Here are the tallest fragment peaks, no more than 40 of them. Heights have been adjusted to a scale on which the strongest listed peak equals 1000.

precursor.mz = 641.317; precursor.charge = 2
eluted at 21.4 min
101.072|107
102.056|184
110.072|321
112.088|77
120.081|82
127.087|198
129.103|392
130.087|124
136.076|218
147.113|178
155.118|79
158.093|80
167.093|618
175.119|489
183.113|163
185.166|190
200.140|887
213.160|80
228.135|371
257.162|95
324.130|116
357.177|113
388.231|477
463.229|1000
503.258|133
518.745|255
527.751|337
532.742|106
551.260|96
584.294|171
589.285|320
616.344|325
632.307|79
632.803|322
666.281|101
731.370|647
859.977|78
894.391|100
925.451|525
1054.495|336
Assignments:
m/z 175.119: y1 +R
m/z 388.231: y3 +NV
m/z 503.258: y4 +D
m/z 616.344: y5 +L
m/z 731.370: y6 +D
m/z 925.451: y7 +H(cam)
m/z 463.229: y7++
m/z 1054.495: y8 +E
m/z 527.751: y8++
m/z 584.294: y9++ +L
m/z 228.135: b2 +NL
m/z 357.177: b3 +E
m/z 551.260: b4 +H(cam)
m/z 666.281: b5 +D
m/z 894.391: b7 +LD
m/z 158.093: y1-NH3
m/z 257.162: y2-NH3
m/z 518.745: y8-H2O++
m/z 200.140: a2
m/z 632.307: precursor-H2O++
m/z 632.803: precursor-NH3++
m/z 324.130: int EH(cam)
m/z 102.056: imm E
m/z 110.072: imm H
m/z 112.088: imm R-NH3
Best match: NLEH(cam)DLDNVR, fair
Observed mass: 1280.619 Da

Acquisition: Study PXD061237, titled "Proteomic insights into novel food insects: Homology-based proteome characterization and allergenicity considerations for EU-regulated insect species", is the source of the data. Digestion: trypsin. The instrument used was Q Exactive HF.